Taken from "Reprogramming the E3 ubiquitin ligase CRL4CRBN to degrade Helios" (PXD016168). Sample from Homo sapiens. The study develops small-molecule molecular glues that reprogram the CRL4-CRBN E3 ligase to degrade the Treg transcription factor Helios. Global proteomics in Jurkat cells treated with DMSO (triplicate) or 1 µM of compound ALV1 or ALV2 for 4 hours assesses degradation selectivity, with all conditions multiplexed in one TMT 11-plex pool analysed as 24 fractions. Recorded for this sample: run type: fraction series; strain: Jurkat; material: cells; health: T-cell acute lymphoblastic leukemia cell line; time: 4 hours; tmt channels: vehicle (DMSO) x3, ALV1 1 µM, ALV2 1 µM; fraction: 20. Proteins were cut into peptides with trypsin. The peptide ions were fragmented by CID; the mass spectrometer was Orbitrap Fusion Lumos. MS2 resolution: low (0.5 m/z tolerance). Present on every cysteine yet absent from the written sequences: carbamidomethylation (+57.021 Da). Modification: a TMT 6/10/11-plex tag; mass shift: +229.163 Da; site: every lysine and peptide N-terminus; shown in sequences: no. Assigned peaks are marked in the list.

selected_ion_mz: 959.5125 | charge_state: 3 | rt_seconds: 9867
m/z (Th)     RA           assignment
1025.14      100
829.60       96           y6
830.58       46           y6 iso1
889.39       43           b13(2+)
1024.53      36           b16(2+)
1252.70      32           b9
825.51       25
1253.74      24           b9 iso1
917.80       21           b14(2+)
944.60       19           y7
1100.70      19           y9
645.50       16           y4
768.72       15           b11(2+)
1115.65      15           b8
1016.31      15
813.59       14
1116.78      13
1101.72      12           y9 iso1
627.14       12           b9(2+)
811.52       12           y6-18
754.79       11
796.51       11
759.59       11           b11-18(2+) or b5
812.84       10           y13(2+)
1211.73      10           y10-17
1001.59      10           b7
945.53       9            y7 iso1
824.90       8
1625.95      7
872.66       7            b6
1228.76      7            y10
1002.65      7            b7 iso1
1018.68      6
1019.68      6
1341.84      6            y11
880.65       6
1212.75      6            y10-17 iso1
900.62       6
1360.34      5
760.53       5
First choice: ASLEEIENHPWLQGVDPSPATK (confidence 99%)
Formula: C123[13C]8H204N30[15N]2O40
Error: +1.2 ppm
Intensity explained: 68%
Bond coverage: 11 of 21
Order taken from the database: A1-I6, P10-W11, P17-S18, P19-K22